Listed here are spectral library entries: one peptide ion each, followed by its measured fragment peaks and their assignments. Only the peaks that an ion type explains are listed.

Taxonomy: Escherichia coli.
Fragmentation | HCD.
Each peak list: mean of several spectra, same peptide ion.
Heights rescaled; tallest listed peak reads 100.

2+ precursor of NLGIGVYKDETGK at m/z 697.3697
129.101; 44 y1-H2O | 136.075; 3 imm(Y) | 147.112; 11 y1 |
200.137; 97 a2 | 204.133; 15 y2 | 211.107; 5 b2-NH3 |
228.132; 100 b2 | 285.154; 71 b3 | 305.181; 7 y3 |
434.221; 6 y4 | 498.751; 9 y9(2+) | 549.250; 9 y5 |
583.802; 31 y11(2+) | 677.341; 16 y6 | 840.405; 39 y7 |
939.472; 21 y8 | 996.491; 100 y9 | 1109.579; 22 y10 |
1166.596; 65 y11
How sure: almost certain